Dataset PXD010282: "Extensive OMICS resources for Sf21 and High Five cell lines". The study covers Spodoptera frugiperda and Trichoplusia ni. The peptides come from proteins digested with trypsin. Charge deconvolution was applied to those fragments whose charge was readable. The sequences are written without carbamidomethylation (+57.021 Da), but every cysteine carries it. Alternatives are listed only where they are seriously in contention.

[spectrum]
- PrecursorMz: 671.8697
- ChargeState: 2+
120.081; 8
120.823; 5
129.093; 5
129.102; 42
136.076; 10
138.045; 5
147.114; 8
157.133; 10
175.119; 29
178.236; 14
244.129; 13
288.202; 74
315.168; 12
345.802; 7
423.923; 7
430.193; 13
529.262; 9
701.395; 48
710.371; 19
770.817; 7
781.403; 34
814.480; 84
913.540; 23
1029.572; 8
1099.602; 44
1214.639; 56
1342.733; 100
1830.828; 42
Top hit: KDADVLAVQDLR
How sure: 0.99
Elemental formula: C57H99N17O20
Monoisotopic mass: 1341.7252 Da
Precursor mass error: -0.3 ppm
Share of listed intensity explained: 69%
Bonds covered: 8 of 11
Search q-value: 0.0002
Neutral mass: 1341.725 Da
Stretches of unproven order: A7-D10
Interpreted peaks: y1 175.119, y2 288.202, y6 701.395, y7 814.480, y8 913.540, y10 1099.602, y11 1214.639, b2 244.129, b3 315.168, b4 430.193, b5 529.262, precursor 1342.733